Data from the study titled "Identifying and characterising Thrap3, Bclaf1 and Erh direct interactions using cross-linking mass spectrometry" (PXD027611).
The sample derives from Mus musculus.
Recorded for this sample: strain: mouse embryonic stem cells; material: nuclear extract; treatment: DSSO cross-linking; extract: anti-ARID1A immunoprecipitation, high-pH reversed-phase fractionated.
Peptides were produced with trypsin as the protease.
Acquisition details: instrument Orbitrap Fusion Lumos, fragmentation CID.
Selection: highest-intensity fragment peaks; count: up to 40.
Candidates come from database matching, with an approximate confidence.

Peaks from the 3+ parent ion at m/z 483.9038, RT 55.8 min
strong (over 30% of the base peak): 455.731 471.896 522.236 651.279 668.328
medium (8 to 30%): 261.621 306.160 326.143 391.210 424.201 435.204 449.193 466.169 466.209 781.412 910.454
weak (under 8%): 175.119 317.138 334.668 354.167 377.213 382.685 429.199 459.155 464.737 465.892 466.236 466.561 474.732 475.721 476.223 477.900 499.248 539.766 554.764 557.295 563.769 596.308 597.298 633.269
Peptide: EELKDALESEMR 0.99
Chemical formula: C59H100N16O24S; Share of listed intensity explained: 62%; Bond coverage: 9 of 11; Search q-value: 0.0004; Protein match: DnaJ heat shock protein family (Hsp40) member C13 (Dnajc13, D4AFX7); Observed mass: 1448.690 Da; Residues the ladder does not order: D5-A6
Fragment matches:
y1	175.119
y4^2	261.621
y2	306.160
y5-H2O^2	317.138
y5^2	326.143
b6-H2O^2	334.668
b3-H2O	354.167
y6^2	382.685
b7-H2O^2	391.210
int. DALE	429.199
y3	435.204
b8-H2O^2	455.731
b8^2	464.737
y8^2	475.721
precursor-H2O^3	477.900
b9-H2O^2	499.248
y4	522.236
y9^2	539.766
b10-H2O^2	563.769
y10^2	596.308
y5-H2O	633.269
y5	651.279
b6-H2O	668.328
b7-H2O	781.412
b8-H2O	910.454